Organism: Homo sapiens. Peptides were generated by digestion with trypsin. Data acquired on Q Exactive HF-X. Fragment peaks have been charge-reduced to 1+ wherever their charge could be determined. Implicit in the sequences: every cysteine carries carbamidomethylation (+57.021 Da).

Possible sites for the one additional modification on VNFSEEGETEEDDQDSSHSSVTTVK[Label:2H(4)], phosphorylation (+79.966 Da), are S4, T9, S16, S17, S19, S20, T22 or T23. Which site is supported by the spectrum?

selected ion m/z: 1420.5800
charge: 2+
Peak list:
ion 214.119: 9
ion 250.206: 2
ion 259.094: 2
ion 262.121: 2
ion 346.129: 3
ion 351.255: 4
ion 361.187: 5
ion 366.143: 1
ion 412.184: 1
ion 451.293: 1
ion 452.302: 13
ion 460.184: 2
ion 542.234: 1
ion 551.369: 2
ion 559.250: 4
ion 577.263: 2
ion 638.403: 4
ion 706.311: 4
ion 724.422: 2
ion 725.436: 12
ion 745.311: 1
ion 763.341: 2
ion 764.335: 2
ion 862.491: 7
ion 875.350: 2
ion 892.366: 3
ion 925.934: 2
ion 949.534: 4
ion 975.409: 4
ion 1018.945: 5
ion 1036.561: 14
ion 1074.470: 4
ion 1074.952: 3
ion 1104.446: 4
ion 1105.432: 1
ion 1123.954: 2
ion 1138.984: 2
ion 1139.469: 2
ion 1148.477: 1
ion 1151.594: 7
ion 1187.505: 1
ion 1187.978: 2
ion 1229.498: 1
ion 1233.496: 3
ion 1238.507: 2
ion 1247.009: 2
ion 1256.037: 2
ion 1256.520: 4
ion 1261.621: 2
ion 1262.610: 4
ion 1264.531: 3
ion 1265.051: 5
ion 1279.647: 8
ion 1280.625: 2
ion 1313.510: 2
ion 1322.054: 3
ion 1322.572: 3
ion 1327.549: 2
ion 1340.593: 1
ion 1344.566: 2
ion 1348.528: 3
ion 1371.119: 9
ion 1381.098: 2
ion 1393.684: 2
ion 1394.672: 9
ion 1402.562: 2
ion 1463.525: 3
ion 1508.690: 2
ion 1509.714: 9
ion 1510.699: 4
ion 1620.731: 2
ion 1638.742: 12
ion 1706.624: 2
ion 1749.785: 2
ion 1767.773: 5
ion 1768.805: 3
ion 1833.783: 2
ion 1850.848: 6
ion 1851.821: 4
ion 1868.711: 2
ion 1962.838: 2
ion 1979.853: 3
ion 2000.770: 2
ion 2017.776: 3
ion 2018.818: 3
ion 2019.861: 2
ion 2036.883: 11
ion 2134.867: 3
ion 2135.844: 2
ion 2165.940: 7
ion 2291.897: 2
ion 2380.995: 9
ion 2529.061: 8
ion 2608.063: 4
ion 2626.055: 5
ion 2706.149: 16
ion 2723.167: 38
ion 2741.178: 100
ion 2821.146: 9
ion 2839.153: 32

The modification is located at T9, i.e. VNFSEEGET[Phospho]EEDDQDSSHSSVTTVK[Label:2H(4)]. Placement on T9 fits b6 at 706.311, b8 at 892.366 and y19 at 2134.867; placement on S4 does not. Compatible with y10 at 1036.561, y14 at 1509.714 and y15 at 1638.742: T9. Not compatible: S16. y10 at 1036.561, y14 at 1509.714 and y15 at 1638.742 can be explained by T9 but not by S17.

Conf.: 0.99
Identified fragments: 214.119 [b2] | 250.206 [y2] | 259.094 [EE internal] | 262.121 [NF internal] | 351.255 [y3] | 361.187 [b3] | 452.302 [y4] | 551.369 [y5] | 559.250 [b5-H2O] | 577.263 [b5] | 638.403 [y6] | 706.311 [b6] | 725.436 [y7] | 745.311 [b7-H2O] | 862.491 [y8] | 875.350 [b8-NH3] | 892.366 [b8] | 949.534 [y9] | 975.409 [b9-H3PO4] | 1018.945 [y19-H3PO4++] | 1036.561 [y10] | 1104.446 [b10-H3PO4] | 1123.954 [y20-NH3++] | 1151.594 [y11] | 1187.978 [y21-H2O++] | 1233.496 [b11-H3PO4] | 1247.009 [b23-H3PO4++] | 1262.610 [y12-NH3] | 1265.051 [y23-H3PO4++] | 1279.647 [y12] | 1322.054 [y24-H3PO4++] | 1348.528 [b12-H3PO4] | 1394.672 [y13] | 1509.714 [y14] | 1620.731 [y15-H2O] | 1638.742 [y15] | 1706.624 [b15-H3PO4] | 1749.785 [y16-H2O] | 1767.773 [y16] | 1979.853 [y18-H3PO4] | 2017.776 [b18-H3PO4] | 2036.883 [y19-H3PO4] | 2134.867 [y19] | 2165.940 [y20-H3PO4] | 2529.061 [y23-H3PO4]